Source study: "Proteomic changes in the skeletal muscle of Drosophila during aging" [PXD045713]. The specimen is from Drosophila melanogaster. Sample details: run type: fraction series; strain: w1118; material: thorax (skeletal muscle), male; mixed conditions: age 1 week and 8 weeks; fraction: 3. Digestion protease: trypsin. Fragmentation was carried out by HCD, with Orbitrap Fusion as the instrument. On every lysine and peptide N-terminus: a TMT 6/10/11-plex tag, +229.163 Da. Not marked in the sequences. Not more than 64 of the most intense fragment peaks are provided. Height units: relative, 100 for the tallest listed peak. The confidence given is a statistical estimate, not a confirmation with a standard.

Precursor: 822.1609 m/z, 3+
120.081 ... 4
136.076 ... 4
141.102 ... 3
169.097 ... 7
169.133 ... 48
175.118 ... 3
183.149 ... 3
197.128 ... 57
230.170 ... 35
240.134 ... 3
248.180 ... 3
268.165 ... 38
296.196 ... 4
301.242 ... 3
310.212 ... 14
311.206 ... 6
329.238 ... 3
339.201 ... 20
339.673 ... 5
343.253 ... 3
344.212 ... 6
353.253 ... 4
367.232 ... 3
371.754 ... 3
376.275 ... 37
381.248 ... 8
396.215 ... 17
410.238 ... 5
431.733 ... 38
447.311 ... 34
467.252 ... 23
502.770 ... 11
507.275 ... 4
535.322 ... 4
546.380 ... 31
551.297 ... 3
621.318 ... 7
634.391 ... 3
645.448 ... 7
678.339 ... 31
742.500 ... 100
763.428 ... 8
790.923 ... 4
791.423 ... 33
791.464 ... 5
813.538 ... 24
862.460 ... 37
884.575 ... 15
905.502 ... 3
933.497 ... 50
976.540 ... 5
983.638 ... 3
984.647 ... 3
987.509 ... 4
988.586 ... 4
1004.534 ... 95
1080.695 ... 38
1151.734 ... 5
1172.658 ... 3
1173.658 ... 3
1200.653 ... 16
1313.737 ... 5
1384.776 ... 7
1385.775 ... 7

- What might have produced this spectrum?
  NYNGIAAAPVIAPVAAPVVAK, secure, 99%

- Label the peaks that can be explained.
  [(376.275, "y1"), (447.311, "y2"), (546.380, "y3"), (645.448, "y4"), (742.500, "y5"), (371.754, "y5^2+"), (813.538, "y6"), (884.575, "y7"), (983.638, "y8"), (1080.695, "y9"), (1151.734, "y10"), (344.212, "b1"), (507.275, "b2"), (621.318, "b3"), (678.339, "b4"), (791.423, "b5"), (862.460, "b6"), (933.497, "b7"), (1004.534, "b8"), (1200.653, "b10"), (1313.737, "b11"), (1384.776, "b12"), (987.509, "b8-NH3"), (763.428, "a5"), (905.502, "a7"), (976.540, "a8"), (1172.658, "a10"), (141.102, "internal AP-CO"), (169.097, "internal AP"), (169.133, "internal PV-CO"), (197.128, "internal PV"), (240.134, "internal AAP"), (268.165, "internal APV"), (296.196, "internal PVV"), (310.212, "internal PVI"), (339.201, "internal AAPV"), (367.232, "internal APVV"), (381.248, "internal APVI"), (535.322, "internal PVAAPV"), (136.076, "imm Y"), (230.170, "whole tag"), (984.647, "y8 isotope"), (1173.658, "a10 isotope"), (1385.775, "b12 isotope")]